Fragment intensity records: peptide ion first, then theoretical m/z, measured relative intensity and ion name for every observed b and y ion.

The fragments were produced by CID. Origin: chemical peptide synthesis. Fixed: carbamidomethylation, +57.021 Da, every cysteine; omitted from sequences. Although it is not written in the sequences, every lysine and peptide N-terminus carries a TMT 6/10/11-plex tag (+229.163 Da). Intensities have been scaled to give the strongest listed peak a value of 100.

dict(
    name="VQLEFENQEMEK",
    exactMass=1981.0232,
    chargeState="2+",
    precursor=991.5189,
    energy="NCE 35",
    mz=[329.239,376.276,457.297,504.255,505.318,570.381,636.359,699.424,765.401,846.492,893.460,975.535,1007.503,1089.578,1136.546,1217.636,1283.614,1346.679,1412.656,1477.719,1525.741,1606.762,1653.799],
    int=[28.0,43.0,56.0,2.0,23.0,39.0,49.0,100.0,29.0,41.0,20.0,48.0,55.0,24.0,46.0,22.0,89.0,40.0,40.0,17.0,36.0,36.0,29.0],
    assignment=["b1","y1","b2","y6²⁺","y2","b3","y3","b4","y4","b5","y5","b6","y6","b7","y7","b8","y8","b9","y9","b10","y10","b11","y11"]
)

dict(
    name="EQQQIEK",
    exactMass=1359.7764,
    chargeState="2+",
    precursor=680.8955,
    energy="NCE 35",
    mz=[359.213,376.276,487.271,505.318,615.330,618.402,743.389,746.461,856.473,874.520,985.515,1002.578],
    int=[50.0,75.0,50.0,100.0,50.0,100.0,75.0,50.0,75.0,50.0,100.0,75.0],
    assignment=["b1","y1","b2","y2","b3","y3","b4","y4","b5","y5","b6","y6"]
)

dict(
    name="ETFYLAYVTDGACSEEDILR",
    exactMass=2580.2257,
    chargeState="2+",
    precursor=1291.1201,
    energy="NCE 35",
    mz=[359.213,401.287,460.260,516.314,607.329,645.357,732.835,770.392,774.399,814.367,861.431,883.476,906.428,954.513,987.959,1021.462,1061.494,1092.499,1112.017,1117.577,1149.521,1216.645,1264.547,1317.693,1365.595,1432.720,1464.663,1489.741,1560.778,1627.727,1698.764,1720.809,1811.848,1936.884,1974.911],
    int=[2.0,9.0,5.0,4.0,16.0,4.0,1.0,35.0,2.0,1.0,2.0,38.0,3.0,46.0,1.0,12.0,3.0,8.0,1.0,35.0,100.0,36.0,11.0,6.0,33.0,45.0,24.0,3.0,6.0,25.0,23.0,1.0,10.0,2.0,6.0],
    assignment=["b1","y3","b2","y4","b3","y5","y13²⁺","b4","y6","y14²⁺","y7","b5","y16²⁺","b6","y17²⁺","y8","y18²⁺","y9","y19²⁺","b7","y10","b8","y11","b9","y12","b10","y13","b11","b12","y14","y15","b13","y16","b15","y17"]
)

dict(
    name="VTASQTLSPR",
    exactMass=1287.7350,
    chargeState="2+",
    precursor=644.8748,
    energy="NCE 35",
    mz=[272.172,329.239,359.204,430.286,472.288,501.323,573.336,588.355,701.394,716.414,788.426,817.462,859.463,930.546,960.511,1017.578,1114.631],
    int=[9.0,41.0,8.0,18.0,7.0,18.0,9.0,13.0,7.0,16.0,21.0,26.0,25.0,27.0,100.0,41.0,8.0],
    assignment=["y2","b1","y3","b2","y4","b3","y5","b4","y6","b5","y7","b6","y8","b7","y9","b8","b9"]
)

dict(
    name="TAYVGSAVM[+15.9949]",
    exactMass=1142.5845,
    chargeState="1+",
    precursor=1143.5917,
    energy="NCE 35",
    mz=[402.255,565.318,579.281,664.387,721.408,742.344,808.440,879.477,978.546],
    int=[5.0,17.0,1.0,26.0,9.0,1.0,18.0,47.0,100.0],
    assignment=["b2","b3","y6","b4","b5","y7","b6","b7","b8"]
)

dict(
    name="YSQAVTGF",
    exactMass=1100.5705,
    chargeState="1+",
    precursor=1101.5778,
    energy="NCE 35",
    mz=[393.234,480.266,608.324,622.320,679.361,778.430,879.477,936.499],
    int=[7.0,6.0,27.0,1.0,63.0,100.0,52.0,51.0],
    assignment=["b1","b2","b3","y6","b4","b5","b6","b7"]
)

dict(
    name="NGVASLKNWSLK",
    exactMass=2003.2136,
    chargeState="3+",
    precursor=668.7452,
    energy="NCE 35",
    mz=[188.642,344.213,376.276,381.739,401.235,489.360,500.303,564.861,571.340,576.392,617.390,621.882,658.372,673.932,714.922,717.448,752.966,758.438,762.471,771.456,802.500,814.980,831.011,876.514,1128.714,1233.772,1346.856,1433.888,1504.925,1515.868,1628.952],
    int=[1.0,31.0,76.0,3.0,21.0,42.0,44.0,66.0,30.0,80.0,66.0,75.0,29.0,5.0,62.0,42.0,100.0,79.0,43.0,20.0,28.0,46.0,92.0,48.0,2.0,4.0,3.0,1.0,4.0,2.0,1.0],
    assignment=["y1²⁺","b1","y1","y4²⁺","b2","y2","b3","b7²⁺","b4","y3","y6²⁺","b8²⁺","b5","y7²⁺","b9²⁺","y8²⁺","y9²⁺","b10²⁺","y4","b6","y10²⁺","b11²⁺","y11²⁺","y5","b7","y6","y7","y8","y9","b10","b11"]
)

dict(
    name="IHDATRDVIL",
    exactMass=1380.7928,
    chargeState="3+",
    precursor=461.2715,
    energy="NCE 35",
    mz=[132.102,240.660,245.186,298.174,333.692,384.216,480.313,520.280,569.314,625.856,716.430,787.467],
    int=[1.0,3.0,2.0,7.0,4.0,4.0,2.0,3.0,15.0,100.0,2.0,2.0],
    assignment=["y1","b2²⁺","y2","b3²⁺","b4²⁺","b5²⁺","b2","y9²⁺","b8²⁺","b9²⁺","y6","y7"]
)

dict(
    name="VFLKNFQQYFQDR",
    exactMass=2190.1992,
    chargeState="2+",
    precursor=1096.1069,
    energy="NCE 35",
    mz=[329.239,418.204,476.307,565.273,566.265,589.391,604.384,668.413,728.336,732.442,801.915,813.974,856.395,858.457,887.508,931.991,946.649,951.538,984.453,1009.051,1060.692,1131.522,1207.760,1245.565,1335.819,1463.877,1602.823,1626.941,1715.907,1774.009,1862.975,1902.068],
    int=[8.0,3.0,16.0,10.0,2.0,12.0,3.0,10.0,16.0,19.0,6.0,35.0,16.0,12.0,11.0,81.0,35.0,21.0,15.0,100.0,27.0,21.0,17.0,42.0,26.0,23.0,18.0,12.0,10.0,8.0,29.0,5.0],
    assignment=["b1","y3","b2","y4","y8²⁺","b3","b6²⁺","b7²⁺","y5","b8²⁺","y10²⁺","b9²⁺","y6","y11²⁺","b10²⁺","y12²⁺","b4","b11²⁺","y7","b12²⁺","b5","y8","b6","y9","b7","b8","y10","b9","y11","b10","y12","b11"]
)